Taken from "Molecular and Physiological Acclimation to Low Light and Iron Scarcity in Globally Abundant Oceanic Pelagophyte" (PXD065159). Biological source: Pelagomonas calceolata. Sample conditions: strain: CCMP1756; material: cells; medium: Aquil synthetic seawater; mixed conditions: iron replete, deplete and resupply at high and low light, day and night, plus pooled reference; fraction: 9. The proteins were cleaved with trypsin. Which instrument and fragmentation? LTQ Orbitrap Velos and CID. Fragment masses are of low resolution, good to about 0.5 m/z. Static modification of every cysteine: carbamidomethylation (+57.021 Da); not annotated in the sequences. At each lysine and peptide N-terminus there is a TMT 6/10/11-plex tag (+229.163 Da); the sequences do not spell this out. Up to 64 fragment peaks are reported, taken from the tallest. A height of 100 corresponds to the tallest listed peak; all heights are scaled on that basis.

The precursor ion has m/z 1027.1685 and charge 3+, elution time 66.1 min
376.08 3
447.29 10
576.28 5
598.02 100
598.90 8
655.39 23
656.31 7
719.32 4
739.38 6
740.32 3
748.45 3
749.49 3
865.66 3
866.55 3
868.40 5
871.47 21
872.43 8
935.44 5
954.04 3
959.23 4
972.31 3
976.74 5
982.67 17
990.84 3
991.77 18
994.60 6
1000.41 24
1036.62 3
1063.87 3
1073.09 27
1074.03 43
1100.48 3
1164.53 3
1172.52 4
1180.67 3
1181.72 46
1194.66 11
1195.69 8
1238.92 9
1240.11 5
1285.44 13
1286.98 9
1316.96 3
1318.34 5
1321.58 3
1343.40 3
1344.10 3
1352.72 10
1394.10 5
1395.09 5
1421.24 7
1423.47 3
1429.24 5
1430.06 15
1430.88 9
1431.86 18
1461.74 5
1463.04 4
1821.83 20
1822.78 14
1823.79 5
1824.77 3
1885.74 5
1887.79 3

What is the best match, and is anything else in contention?
M(+15.99)NIDTDTQWSFWDGIREYEAK, probability 0.99

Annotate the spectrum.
{"y1": 376.08, "y2": 447.29, "y8++": 598.02, "y9++": 655.39, "y4": 739.38, "y4 M+1": 740.32, "y12++": 865.66, "y5": 868.40, "b6": 935.44, "b7": 1036.62, "y15++": 1073.09, "b8": 1164.53, "y8": 1194.66, "y8 M+1": 1195.69, "y18++": 1238.92, "b19++": 1316.96, "b13": 1885.74}

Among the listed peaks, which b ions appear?
b6, b7, b8, b13 and b19.